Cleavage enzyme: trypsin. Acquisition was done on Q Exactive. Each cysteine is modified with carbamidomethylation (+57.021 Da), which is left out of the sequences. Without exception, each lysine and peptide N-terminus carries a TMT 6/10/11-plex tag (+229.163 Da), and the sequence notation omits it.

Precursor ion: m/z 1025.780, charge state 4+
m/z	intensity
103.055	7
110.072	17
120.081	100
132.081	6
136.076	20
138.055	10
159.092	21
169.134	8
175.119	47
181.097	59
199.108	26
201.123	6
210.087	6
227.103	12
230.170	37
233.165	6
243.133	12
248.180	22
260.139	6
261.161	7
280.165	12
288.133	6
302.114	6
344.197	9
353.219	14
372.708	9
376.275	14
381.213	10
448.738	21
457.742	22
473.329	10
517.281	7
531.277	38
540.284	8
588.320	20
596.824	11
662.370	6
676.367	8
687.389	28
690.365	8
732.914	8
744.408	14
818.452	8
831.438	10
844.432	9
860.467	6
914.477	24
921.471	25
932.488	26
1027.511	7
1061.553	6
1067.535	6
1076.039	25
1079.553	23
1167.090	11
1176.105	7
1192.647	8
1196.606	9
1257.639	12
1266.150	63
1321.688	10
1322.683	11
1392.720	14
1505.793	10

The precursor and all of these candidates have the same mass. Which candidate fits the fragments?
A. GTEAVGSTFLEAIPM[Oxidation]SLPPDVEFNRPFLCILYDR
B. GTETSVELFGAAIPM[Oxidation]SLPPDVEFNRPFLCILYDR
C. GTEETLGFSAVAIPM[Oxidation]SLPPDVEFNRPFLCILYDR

Best fit: A

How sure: 98%
Peak identities:
175.119 y1
1196.606 y9
921.471 y14²⁺
1027.511 y16²⁺
1076.039 y17²⁺
1176.105 y19²⁺
517.281 b3
588.320 b4
687.389 b5
744.408 b6
831.438 b7
932.488 b8
1079.553 b9
1192.647 b10
1321.688 b11
1392.720 b12
1505.793 b13
1067.535 y17-NH3²⁺
1167.090 y19-H2O²⁺
914.477 b8-H2O
1061.553 b9-H2O
201.123 int SL
233.165 int FL-CO
243.133 int LE
261.161 int FL
120.081 F immonium
136.076 Y immonium
230.170 whole tag
1322.683 b11 M+1